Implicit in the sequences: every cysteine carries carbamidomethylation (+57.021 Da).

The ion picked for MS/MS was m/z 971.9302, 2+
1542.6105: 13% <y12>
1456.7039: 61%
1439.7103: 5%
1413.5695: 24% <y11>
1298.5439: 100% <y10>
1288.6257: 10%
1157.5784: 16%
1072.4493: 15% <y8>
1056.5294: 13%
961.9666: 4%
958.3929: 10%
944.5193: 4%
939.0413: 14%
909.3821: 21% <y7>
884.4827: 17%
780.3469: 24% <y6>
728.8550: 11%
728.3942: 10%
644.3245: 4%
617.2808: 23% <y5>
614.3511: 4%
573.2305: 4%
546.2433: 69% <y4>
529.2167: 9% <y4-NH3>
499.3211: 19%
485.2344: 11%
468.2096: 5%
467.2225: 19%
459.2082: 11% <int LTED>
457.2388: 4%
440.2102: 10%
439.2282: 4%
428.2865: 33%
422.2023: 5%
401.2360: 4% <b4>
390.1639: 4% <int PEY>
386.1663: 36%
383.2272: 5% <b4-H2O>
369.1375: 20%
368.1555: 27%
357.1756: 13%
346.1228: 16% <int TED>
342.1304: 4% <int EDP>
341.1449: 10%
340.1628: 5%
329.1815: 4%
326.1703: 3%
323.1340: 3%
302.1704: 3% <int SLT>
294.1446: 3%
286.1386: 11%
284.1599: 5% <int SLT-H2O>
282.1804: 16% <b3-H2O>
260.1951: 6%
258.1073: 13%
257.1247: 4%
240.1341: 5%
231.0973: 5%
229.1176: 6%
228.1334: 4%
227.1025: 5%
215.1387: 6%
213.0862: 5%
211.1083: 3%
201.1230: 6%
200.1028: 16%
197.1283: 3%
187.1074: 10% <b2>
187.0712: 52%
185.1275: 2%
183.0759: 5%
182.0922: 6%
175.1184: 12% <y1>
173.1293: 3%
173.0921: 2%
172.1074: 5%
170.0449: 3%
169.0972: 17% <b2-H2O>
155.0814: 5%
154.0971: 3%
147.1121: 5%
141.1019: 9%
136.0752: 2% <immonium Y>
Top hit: VSLTEDPEYEYAPCNR
How sure: 0.99
Next best: n/a
Mods: only the fixed ones
Calculated monoisotopic mass: 1941.8415 Da
Error: +2.3 ppm
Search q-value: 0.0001
Taxon: Phaeocystis antarctica
Neutral mass: 1941.846 Da

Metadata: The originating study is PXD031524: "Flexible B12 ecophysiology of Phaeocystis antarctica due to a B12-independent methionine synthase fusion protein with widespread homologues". Origin (species): Phaeocystis antarctica. Protease: trypsin. The instrument used was Q Exactive.